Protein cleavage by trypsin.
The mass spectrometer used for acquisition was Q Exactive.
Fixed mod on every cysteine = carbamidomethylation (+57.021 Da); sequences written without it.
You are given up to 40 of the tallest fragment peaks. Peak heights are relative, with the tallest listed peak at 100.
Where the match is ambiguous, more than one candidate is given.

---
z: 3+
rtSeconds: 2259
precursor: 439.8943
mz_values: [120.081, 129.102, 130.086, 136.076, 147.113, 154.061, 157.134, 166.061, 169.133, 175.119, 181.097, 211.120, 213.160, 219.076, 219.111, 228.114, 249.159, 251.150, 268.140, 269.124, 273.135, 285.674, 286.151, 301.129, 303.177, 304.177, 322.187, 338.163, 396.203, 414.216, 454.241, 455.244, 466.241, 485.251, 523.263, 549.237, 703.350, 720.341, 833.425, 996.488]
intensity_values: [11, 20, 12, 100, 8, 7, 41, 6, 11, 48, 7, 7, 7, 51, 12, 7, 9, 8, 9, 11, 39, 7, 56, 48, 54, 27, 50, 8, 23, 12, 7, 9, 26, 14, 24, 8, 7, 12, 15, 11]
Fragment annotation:
- 175.119: y1
- 303.177: y2
- 466.241: y3
- 523.263: y4
- 720.341: y6
- 833.425: y7
- 996.488: y8
- 322.187: b3
- 485.251: b4
- 286.151: y2-NH3
- 304.177: b3-H2O
- 157.134: a2
- 251.150: IH internal
- 273.135: HY-CO internal
- 301.129: HY internal
- 414.216: IHY internal
- 136.076: Y immonium
Best candidate: AIHYLNT[-18.0106]GYQR (85%)
Modified residues: dehydration on T7
Precursor error: -1.1 ppm
Matched intensity: 69%
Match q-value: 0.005
Observed mass: 1316.661 Da